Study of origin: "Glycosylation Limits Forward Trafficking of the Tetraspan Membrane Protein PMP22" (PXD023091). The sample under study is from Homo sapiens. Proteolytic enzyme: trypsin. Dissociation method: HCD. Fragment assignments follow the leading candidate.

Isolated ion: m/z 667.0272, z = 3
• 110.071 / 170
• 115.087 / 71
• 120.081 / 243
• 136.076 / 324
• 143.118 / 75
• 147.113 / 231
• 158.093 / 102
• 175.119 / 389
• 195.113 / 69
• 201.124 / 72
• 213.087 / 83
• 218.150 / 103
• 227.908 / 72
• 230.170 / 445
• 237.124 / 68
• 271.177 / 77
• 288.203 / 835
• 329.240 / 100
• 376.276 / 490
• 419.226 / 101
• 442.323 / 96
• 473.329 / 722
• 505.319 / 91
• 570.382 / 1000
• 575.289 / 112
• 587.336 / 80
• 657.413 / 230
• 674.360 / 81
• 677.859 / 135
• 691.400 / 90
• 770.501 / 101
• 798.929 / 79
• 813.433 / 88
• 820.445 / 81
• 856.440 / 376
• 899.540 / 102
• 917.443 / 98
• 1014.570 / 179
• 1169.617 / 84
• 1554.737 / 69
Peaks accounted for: 175.119: y1 +R | 288.203: y2 +I | 1169.617: y10 | 575.289: b3 +[TMT6plex]-SEE | 674.360: b4 +V | 677.859: b10²⁺ | 798.929: b12²⁺ +IE | 856.440: b13²⁺ +D | 158.093: y1-NH3 | 271.177: y2-NH3 | 813.433: b5-NH3 | 230.170: tag ion
Leading candidate: [TMT6plex]-SEEVRPNIAEIEDIR (confident, 99%)
Modifications: a TMT 6/10/11-plex tag on the N-terminus
Calculated mass: 1998.0585 Da
Cleavages seen: 7 of 14
From protein: Kinesin-like protein KIF20B (KIF20B, Q96Q89)
Location: 864-878
Protein's organism: Homo sapiens
Neutral mass: 1998.060 Da
Stretches of unproven order: S1-E3, P6-E10, I11-E12